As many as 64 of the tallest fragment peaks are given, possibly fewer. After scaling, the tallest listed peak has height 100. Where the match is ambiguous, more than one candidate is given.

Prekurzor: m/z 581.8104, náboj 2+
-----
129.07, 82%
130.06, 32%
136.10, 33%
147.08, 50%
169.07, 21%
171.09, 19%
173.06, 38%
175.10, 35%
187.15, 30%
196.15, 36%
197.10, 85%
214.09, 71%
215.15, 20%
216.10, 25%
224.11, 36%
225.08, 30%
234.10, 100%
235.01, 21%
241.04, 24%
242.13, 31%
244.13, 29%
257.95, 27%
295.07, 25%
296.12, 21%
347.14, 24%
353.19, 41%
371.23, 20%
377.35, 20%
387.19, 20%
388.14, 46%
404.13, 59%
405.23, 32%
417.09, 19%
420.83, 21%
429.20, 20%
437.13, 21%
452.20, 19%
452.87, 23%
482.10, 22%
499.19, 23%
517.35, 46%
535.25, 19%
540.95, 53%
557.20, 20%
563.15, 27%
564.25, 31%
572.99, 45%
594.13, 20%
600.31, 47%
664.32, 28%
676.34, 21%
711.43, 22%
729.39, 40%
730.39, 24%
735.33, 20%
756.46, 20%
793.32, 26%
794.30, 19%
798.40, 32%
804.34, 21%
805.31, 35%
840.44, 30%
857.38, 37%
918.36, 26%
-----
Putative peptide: QIQEM[Oxidation]K[Acetyl]LSK
Probability correct: 50%
Close rivals: QQIEM[Oxidation]K[Acetyl]LSK - 25%; anything else - 25%
Two adjacent residues could be the other way round.
Fragment ions for the first candidate:
-----
129.07, 82% "y1-18"
130.06, 32% "n/a"
136.10, 33% "n/a"
147.08, 50% "y1"
169.07, 21% "n/a"
171.09, 19% "n/a"
173.06, 38% "n/a"
175.10, 35% "n/a"
187.15, 30% "n/a"
196.15, 36% "n/a"
197.10, 85% "n/a"
214.09, 71% "a2"
215.15, 20% "n/a"
216.10, 25% "y2-18"
224.11, 36% "b2-18"
225.08, 30% "n/a"
234.10, 100% "y2"
235.01, 21% "n/a"
241.04, 24% "n/a"
242.13, 31% "b2"
244.13, 29% "n/a"
257.95, 27% "n/a"
295.07, 25% "n/a"
296.12, 21% "n/a"
347.14, 24% "y3"
353.19, 41% "b3-17"
371.23, 20% "n/a"
377.35, 20% "n/a"
387.19, 20% "n/a"
388.14, 46% "n/a"
404.13, 59% "n/a"
405.23, 32% "n/a"
417.09, 19% "n/a"
420.83, 21% "n/a"
429.20, 20% "n/a"
437.13, 21% "n/a"
452.20, 19% "n/a"
452.87, 23% "n/a"
482.10, 22% "n/a"
499.19, 23% "b4"
517.35, 46% "y4"
535.25, 19% "n/a"
540.95, 53% "n/a"
557.20, 20% "n/a"
563.15, 27% "n/a"
564.25, 31% "n/a"
572.99, 45% "parent-18^2+"
594.13, 20% "n/a"
600.31, 47% "n/a"
664.32, 28% "y5"
676.34, 21% "n/a"
711.43, 22% "n/a"
729.39, 40% "n/a"
730.39, 24% "n/a"
735.33, 20% "n/a"
756.46, 20% "n/a"
793.32, 26% "y6"
794.30, 19% "n/a"
798.40, 32% "b6-18"
804.34, 21% "n/a"
805.31, 35% "n/a"
840.44, 30% "n/a"
857.38, 37% "n/a"
918.36, 26% "n/a"
-----

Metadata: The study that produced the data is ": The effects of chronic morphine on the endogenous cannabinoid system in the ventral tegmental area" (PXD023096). The biological source of the sample is Rattus norvegicus. Experimental condition: strain: Sprague Dawley; material: ventral tegmental area tissue; extract: RIPA lysate, SDS-PAGE in-gel trypsin digest. The experiment used Orbitrap Fusion Lumos as its mass spectrometer. MS2 resolution: low (0.5 m/z tolerance).